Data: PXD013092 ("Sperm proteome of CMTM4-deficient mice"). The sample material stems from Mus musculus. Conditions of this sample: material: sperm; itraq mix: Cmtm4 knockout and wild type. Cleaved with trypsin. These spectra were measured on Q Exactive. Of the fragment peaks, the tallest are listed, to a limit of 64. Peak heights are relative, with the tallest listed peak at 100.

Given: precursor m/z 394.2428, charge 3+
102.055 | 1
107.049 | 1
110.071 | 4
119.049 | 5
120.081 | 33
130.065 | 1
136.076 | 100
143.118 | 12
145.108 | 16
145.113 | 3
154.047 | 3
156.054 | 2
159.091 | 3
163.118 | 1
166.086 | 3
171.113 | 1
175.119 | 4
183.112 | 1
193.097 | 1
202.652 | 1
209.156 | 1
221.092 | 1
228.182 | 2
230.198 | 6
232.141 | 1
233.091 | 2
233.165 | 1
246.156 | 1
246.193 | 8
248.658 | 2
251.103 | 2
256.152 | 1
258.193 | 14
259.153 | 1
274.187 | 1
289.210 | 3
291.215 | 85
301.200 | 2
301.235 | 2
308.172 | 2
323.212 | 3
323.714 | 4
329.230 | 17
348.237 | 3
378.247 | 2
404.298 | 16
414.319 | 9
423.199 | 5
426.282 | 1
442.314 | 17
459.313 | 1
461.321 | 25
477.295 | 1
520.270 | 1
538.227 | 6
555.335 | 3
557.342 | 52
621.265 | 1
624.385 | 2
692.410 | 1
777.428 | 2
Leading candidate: [iTRAQ4plex]-LALDYGIK[iTRAQ4plex] (possible, 50%); alternatively [iTRAQ4plex]-LAIDYGIK[iTRAQ4plex] (possible, 50%)
Observed mass: 1179.707 Da
Assignments (first sequence):
136.076,imm. Y
143.118,int. GI-CO
145.108,tag ion
171.113,int. GI
193.097,int. YG-CO
202.652,y2²⁺
221.092,int. YG
230.198,a1
258.193,b1
274.187,y1-NH3
291.215,y1
301.235,a2
329.230,b2
404.298,y2
414.319,a3
442.314,b3
461.321,y3
557.342,b4
624.385,y4
777.428,b6